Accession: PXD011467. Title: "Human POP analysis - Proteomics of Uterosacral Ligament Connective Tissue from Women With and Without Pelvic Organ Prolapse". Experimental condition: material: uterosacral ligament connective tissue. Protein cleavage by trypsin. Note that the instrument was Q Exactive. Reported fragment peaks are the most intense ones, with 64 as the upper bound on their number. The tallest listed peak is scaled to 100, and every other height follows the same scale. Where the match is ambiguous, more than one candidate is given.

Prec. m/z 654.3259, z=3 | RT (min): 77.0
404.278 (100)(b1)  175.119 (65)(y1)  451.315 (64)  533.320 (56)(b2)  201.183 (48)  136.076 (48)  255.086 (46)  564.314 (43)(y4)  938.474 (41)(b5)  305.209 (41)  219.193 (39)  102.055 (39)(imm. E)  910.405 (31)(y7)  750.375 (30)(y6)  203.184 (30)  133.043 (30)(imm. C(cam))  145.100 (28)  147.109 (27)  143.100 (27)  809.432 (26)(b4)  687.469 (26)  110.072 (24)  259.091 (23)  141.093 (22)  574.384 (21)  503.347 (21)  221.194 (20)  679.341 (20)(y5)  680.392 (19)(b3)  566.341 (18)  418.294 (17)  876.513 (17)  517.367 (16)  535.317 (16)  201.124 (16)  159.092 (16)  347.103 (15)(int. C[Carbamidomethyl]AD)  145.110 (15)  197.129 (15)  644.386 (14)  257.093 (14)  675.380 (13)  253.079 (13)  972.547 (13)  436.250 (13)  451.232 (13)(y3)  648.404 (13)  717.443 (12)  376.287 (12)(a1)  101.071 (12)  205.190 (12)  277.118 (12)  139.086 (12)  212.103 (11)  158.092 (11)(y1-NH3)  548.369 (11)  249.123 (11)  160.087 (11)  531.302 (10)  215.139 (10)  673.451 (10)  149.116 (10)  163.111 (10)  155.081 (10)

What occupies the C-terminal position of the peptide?
It is arginine (R).

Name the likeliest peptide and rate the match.
[iTRAQ8plex]-VEFEELC[Carbamidomethyl]ADLFER
Assignment confidence: 0.99

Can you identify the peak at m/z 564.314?
m/z 564.314 is assigned as y4, that is, the last 4 residues (LFER), charge 1+.

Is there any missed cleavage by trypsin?
Missed sites: 0.

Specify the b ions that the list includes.
b1, b2, b3, b4 and b5.

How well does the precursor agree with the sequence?
The expected m/z is 654.3258, making the error +0.2 ppm.